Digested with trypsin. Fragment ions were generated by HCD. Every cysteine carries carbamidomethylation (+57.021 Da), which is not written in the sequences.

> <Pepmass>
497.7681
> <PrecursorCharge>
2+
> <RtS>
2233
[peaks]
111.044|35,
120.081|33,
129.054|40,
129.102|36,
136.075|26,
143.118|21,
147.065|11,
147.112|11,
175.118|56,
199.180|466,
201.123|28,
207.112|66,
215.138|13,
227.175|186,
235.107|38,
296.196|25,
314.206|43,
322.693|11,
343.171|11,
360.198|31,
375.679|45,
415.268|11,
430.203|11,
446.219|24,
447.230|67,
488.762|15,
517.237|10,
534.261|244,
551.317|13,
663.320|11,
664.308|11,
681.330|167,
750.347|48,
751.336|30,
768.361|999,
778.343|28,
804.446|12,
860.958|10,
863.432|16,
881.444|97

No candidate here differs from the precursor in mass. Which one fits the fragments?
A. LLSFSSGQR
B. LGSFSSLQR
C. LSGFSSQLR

The answer is A, LLSFSSGQR.

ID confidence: 99%
Interpreted peaks:
120.081: imm. F
175.118: y1
199.180: a2
201.123: internal LS
207.112: internal SF-CO
227.175: b2
235.107: internal SF
296.196: b3-H2O
314.206: b3
343.171: y3-NH3
360.198: y3
375.679: y7-H2O(2+)
430.203: y4-NH3
447.230: y4
488.762: precursor-H2O(2+)
517.237: y5-NH3
534.261: y5
663.320: y6-H2O
664.308: y6-NH3
681.330: y6
750.347: y7-H2O
751.336: y7-NH3
768.361: y7
863.432: y8-H2O
881.444: y8